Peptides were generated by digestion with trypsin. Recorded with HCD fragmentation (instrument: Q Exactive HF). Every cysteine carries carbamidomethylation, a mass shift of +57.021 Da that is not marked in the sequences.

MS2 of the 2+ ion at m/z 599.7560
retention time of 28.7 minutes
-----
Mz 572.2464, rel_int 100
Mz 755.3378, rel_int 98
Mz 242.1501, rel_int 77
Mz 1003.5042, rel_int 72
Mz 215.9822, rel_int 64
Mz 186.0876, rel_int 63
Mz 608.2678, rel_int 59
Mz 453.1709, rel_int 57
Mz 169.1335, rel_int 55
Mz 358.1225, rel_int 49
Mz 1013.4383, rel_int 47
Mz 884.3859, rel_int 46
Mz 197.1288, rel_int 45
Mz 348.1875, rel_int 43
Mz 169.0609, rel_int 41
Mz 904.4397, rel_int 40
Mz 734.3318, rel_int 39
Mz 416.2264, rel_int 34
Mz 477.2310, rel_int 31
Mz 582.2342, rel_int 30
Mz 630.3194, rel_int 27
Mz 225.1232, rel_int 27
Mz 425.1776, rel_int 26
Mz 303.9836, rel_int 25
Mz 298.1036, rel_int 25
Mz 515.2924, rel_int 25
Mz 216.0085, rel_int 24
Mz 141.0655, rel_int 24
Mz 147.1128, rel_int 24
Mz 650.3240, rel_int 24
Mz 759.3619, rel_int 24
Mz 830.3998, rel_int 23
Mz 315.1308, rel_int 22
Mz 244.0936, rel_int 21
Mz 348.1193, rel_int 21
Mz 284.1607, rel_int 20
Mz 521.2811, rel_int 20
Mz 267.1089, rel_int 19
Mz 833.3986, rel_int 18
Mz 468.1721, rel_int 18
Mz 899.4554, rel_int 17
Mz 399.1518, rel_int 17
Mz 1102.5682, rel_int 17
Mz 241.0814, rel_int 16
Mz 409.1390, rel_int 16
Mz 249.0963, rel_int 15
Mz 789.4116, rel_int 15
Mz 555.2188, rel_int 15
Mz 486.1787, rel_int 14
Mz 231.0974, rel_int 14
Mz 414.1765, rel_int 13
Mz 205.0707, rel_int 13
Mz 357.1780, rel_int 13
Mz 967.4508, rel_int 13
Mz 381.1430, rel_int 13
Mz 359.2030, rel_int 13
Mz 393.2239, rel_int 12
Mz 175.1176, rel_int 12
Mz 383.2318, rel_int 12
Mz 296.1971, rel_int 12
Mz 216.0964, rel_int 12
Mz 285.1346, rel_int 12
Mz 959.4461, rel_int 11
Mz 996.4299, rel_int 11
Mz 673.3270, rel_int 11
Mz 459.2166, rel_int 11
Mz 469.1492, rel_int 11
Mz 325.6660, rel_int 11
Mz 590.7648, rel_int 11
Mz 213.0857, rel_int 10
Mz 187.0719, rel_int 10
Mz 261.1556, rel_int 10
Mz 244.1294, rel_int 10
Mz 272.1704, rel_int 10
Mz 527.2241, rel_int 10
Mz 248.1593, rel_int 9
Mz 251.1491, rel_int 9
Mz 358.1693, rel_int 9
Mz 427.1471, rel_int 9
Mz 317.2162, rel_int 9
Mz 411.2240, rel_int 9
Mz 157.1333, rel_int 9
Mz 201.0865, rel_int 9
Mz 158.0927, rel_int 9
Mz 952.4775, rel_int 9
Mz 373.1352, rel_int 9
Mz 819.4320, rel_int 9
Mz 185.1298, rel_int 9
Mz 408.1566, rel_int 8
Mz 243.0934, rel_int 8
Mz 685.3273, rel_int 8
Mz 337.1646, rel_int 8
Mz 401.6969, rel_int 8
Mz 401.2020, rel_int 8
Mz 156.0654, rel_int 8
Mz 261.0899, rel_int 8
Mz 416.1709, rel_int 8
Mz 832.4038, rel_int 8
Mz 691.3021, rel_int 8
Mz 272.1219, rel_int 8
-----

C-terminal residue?
Lysine, written K.

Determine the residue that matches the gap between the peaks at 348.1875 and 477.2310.
The gap amounts to 129.0435; the matching residue is glutamate (E) at residue mass 129.0426.

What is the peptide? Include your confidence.
#1 ANEEFMESNK	99%

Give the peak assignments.
147.1128 y1, 158.0927 a2, 169.0609 b2-NH3, 186.0876 b2, 244.1294 y2-NH3, 261.1556 y2, 298.1036 b3-NH3, 315.1308 b3, 348.1875 y3, 373.1352 int NEE, 408.1566 int EFM, 427.1471 b4-NH3, 459.2166 y4-H2O, 477.2310 y4, 608.2678 y5, 755.3378 y6, 884.3859 y7

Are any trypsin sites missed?
It has none.